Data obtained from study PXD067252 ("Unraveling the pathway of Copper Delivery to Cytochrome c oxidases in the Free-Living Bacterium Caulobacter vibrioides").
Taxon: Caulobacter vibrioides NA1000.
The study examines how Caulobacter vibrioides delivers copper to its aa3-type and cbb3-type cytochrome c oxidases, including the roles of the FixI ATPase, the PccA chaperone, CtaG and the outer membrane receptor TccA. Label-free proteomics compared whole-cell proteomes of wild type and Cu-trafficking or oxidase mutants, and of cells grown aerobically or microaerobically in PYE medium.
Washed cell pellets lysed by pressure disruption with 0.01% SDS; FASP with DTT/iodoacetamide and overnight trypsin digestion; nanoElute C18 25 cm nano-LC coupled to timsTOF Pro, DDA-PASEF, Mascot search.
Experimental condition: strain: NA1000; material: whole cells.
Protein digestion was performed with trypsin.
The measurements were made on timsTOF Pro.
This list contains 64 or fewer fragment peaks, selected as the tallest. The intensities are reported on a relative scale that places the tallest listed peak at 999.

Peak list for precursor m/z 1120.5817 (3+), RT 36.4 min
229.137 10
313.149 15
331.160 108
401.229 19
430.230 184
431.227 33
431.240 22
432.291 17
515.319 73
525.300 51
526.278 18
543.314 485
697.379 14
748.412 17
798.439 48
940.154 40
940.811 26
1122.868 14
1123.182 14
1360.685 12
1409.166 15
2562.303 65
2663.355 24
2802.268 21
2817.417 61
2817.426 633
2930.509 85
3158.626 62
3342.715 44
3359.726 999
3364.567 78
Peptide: TTQVIPGTPATMVAEAEPAPATTRPATPAATPSR
ID confidence: tentative
Could also be: none close
Observed mass: 3358.723 Da
Ions assigned: 2562.303 [y26], 2663.355 [y27], 1360.685 [y28 2+], 2817.417 [y29], 2930.509 [y30], 331.160 [b3], 430.230 [b4], 543.314 [b5], 798.439 [b8], 313.149 [b3-H2O], 525.300 [b5-H2O], 515.319 [a5], 3359.726 [parent]